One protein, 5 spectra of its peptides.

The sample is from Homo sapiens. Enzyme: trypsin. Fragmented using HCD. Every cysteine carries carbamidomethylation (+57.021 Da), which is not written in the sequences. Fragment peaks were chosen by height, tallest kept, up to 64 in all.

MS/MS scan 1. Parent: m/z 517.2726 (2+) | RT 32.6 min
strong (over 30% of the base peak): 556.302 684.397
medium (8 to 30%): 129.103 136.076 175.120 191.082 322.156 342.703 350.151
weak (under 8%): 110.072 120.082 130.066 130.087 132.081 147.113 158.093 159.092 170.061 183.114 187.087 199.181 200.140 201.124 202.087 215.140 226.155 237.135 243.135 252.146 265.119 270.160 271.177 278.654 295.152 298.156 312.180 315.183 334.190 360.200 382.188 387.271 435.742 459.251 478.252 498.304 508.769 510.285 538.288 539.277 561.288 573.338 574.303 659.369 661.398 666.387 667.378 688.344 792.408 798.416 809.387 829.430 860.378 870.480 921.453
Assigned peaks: 175.120 y1 +R, 312.180 y2 +H, 459.251 y3 +F, 556.302 y4 +P, 278.654 y4++, 684.397 y5 +K, 342.703 y5++, 870.480 y6 +W, 435.742 y6++, 350.151 b2 +YW, 478.252 b3 +K, 158.093 y1-NH3, 295.152 y2-NH3, 538.288 y4-H2O, 539.277 y4-NH3, 667.378 y5-NH3, 334.190 y5-NH3++, 322.156 a2, 226.155 int(KP), 315.183 int(WK), 382.188 int(PFH), 510.285 int(KPFH), 110.072 imm. H, 120.082 imm. F, 136.076 imm. Y, 159.092 imm. W
Assignment: YWKPFHR [99%]

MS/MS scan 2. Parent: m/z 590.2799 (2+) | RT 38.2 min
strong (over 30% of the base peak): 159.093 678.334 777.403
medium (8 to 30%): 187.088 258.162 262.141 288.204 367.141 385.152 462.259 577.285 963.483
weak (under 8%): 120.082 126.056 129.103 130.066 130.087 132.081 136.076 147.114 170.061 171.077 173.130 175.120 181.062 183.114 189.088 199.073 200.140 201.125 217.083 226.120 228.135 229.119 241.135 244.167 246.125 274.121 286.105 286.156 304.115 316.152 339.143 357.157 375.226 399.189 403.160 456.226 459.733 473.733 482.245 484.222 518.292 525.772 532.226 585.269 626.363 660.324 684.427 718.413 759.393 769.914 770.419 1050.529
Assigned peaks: 147.114 y1 +K, 262.141 y2 +D, 375.226 y3 +I, 462.259 y4 +S, 577.285 y5 +D, 678.334 y6 +T, 777.403 y7 +V, 963.483 y8 +W, 482.245 y8++, 217.083 b2 +ES, 403.160 b3 +W, 129.103 y1-H2O, 130.087 y1-NH3, 660.324 y6-H2O, 759.393 y7-H2O, 473.733 y8-NH3++, 199.073 b2-H2O, 385.152 b3-H2O, 484.222 b4-H2O, 585.269 b5-H2O, 189.088 a2, 173.130 int(VT-CO), 183.114 int(VT-H2O), 201.125 int(VT), 229.119 int(ID), 246.125 int(SW-CO), 258.162 int(WV-CO), 274.121 int(SW), 286.105 int(TDS-H2O), 286.156 int(WV), 304.115 int(TDS), 316.152 int(VTD), 159.093 imm. W
Assignment: ESWVTDSIDK [99%]

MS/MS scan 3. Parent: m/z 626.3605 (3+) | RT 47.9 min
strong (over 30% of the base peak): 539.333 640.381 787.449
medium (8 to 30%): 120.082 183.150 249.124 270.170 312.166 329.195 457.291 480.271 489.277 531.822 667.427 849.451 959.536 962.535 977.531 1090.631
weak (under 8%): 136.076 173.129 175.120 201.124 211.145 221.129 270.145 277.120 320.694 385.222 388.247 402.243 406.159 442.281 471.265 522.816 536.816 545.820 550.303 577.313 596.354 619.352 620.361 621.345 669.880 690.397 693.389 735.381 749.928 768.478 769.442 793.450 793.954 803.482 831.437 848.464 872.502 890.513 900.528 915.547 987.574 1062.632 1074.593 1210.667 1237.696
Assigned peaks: 175.120 y1 +R, 329.195 y3 +PG, 442.281 y4 +I, 539.333 y5 +P, 270.170 y5++, 640.381 y6 +T, 320.694 y6++, 787.449 y7 +F, 900.528 y8 +I, 987.574 y9 +S, 1074.593 y10 +S, 577.313 b4, 690.397 b5 +I, 803.482 b6 +L, 402.243 b6++, 890.513 b7 +S, 489.277 b8++ +S, 1090.631 b9 +I, 545.820 b9++, 1237.696 b10 +F, 619.352 b10++, 669.880 b11++ +T, 312.166 y3-NH3, 769.442 y7-H2O, 385.222 y7-H2O++, 872.502 b7-H2O, 959.536 b8-H2O, 480.271 b8-H2O++, 536.816 b9-H2O++, 1062.632 a9, 620.361 p-H2O+++, 173.129 int(LS-CO), 183.150 int(PI-CO), 201.124 int(LS), 211.145 int(PI), 221.129 int(FT-CO), 249.124 int(FT), 120.082 imm. F, 136.076 imm. Y
Assignment: KRYEILSSIFTPIPGR [99%]

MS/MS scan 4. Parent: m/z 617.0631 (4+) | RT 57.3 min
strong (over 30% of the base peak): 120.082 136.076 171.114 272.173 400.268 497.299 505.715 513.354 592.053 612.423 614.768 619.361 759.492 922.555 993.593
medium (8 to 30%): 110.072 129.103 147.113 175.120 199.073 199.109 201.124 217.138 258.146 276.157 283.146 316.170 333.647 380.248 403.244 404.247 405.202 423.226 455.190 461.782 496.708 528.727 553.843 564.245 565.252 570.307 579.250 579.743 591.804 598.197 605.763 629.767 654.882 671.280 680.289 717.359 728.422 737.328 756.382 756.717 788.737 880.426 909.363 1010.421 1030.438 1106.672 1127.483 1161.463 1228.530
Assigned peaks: 175.120 y1 +R, 272.173 y2 +P, 400.268 y3 +K, 513.354 y4 +L, 612.423 y5 +V, 759.492 y6 +F, 380.248 y6++, 922.555 y7 +Y, 461.782 y7++, 993.593 y8 +A, 497.299 y8++, 1106.672 y9 +I, 553.843 y9++, 619.361 y10++ +M, 654.882 y11++ +A, 728.422 y12++ +F, 756.382 y21+++, 788.737 y22+++ +P, 591.804 y22++++, 199.109 b2 +TP, 1010.421 b11, 505.715 b11++, 579.250 b12++ +F, 1228.530 b13 +A, 614.768 b13++, 680.289 b14++ +M, 496.708 b11-H2O++, 605.763 b13-H2O++, 671.280 b14-H2O++, 171.114 a2, 316.170 int(AMI), 110.072 imm. H, 120.082 imm. F, 136.076 imm. Y, 592.053 y22++++ iso1, 756.717 y21+++ iso1
Assignment: TPTGTHGDAGDFAMIAYFVLKPR [99%]

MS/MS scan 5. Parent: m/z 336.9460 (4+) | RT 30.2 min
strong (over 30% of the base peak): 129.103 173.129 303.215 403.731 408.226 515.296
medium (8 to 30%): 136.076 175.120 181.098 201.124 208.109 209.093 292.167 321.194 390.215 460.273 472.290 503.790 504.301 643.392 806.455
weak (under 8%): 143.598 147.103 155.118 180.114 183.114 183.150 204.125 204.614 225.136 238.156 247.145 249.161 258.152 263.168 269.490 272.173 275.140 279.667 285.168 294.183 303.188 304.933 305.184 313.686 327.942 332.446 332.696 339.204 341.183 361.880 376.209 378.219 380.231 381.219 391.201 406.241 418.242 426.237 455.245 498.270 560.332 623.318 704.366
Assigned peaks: 175.120 y1 +R, 303.215 y2 +K, 418.242 y3 +D, 515.296 y4 +P, 258.152 y4++, 643.392 y5 +K, 806.455 y6 +Y, 403.731 y6++, 269.490 y6+++, 460.273 y7++ +I, 503.790 y8++ +S, 560.332 y9++ +L, 406.241 y10+++ +P, 304.933 y10++++, 339.204 b3 +QPL, 426.237 b4 +S, 143.598 y2-NH3++, 498.270 y4-NH3, 313.686 y5-NH3++, 208.109 b2-H2O, 209.093 b2-NH3, 321.194 b3-H2O, 408.226 b4-H2O, 332.446 p-H2O++++, 173.129 int(LS-CO), 183.114 int(LS-H2O), 201.124 int(LS), 292.167 int(YK), 341.183 int(KPD), 136.076 imm. Y, 305.184 y10++++ iso1, 332.696 p-H2O++++ iso1
Assignment: QPLSIYKPDKR [99%]

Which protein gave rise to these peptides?
DNA ligase 4 (LIG4, P49917).

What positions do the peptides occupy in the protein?
TPTGTHGDAGDFAMIAYFVLKPR (114-136), KRYEILSSIFTPIPGR (384-399), QPLSIYKPDKR (433-443), YWKPFHR (525-531), ESWVTDSIDK (891-900).

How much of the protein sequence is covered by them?
Covered: 67 of 911 residues = 7%.